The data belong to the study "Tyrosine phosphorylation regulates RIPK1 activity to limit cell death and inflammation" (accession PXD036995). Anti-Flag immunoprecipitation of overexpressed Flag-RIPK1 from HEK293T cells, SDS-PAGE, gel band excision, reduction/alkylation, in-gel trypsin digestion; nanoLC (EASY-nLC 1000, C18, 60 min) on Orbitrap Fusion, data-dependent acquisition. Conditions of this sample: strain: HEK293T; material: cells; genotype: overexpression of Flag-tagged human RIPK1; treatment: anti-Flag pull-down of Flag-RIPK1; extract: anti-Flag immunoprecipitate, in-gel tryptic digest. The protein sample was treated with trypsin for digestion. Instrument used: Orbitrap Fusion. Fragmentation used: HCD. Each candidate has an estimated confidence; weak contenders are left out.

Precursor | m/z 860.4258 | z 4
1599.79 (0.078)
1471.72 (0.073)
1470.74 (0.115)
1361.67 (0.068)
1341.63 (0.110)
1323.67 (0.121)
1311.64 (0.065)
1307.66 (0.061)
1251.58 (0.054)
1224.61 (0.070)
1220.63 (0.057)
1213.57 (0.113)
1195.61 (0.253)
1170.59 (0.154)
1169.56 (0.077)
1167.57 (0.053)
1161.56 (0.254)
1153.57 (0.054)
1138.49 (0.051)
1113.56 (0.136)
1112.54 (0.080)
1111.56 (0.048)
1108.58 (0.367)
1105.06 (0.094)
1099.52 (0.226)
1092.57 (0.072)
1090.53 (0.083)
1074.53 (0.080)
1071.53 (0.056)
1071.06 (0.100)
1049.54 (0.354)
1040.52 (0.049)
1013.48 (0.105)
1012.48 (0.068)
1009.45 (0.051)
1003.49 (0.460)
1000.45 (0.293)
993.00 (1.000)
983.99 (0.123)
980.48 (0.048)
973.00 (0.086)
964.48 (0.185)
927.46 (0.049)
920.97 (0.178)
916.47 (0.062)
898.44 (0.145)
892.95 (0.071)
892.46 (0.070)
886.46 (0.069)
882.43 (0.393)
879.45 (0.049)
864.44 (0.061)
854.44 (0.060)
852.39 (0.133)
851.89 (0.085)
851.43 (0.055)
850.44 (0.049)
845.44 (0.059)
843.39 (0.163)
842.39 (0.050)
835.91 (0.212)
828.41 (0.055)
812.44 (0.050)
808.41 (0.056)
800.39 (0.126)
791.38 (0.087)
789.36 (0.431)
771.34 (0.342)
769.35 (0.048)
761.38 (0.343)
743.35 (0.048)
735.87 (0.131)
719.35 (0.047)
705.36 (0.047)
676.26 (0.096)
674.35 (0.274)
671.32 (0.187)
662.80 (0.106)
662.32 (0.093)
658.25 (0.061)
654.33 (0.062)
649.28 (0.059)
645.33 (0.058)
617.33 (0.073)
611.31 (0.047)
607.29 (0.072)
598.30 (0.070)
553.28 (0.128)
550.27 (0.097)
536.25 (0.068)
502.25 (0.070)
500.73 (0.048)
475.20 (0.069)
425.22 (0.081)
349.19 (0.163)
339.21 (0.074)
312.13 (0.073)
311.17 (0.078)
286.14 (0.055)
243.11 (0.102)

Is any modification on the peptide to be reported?
No, nothing to report.

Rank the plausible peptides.
SSHYGGSLPNVNQIGSGLAEFQSPLHSPLDSSR
ID confidence: 0.99

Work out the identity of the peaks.
mz,ion
243.11,internal NQ
311.17,internal PNV
312.13,b3
349.19,y3
425.22,internal PNVN
475.20,b4
500.73,b10 2+
550.27,b11 2+
553.28,internal PNVNQ
607.29,b12 2+
662.32,b13-H2O 2+
662.80,b13-NH3 2+
671.32,b13 2+
674.35,y6
719.35,b14-NH3 2+
735.87,y13 2+
761.38,y7
771.34,b8-H2O
789.36,b8
791.38,b16-NH3 2+
800.39,y14 2+
835.91,y15 2+
892.46,y16 2+
898.44,y8
920.97,y17 2+
964.48,y18 2+
983.99,y19-H2O 2+
993.00,y19 2+
1000.45,b10
1049.54,y20 2+
1071.53,a11
1099.52,b11
1105.06,y21-NH3 2+
1108.58,y10
1113.56,y21 2+
1170.59,y22 2+
1195.61,y11
1213.57,b12
1323.67,y12
1341.63,b13
1470.74,y13
1599.79,y14

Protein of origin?
CREB-regulated transcription coactivator 2 (CRTC2, Q53ET0), residues 64 to 96.

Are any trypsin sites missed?
No, none.

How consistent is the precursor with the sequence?
Error +4.1 ppm vs. calculated m/z 860.4223.

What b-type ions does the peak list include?
b3, b4, b8, b10, b11, b12 and b13.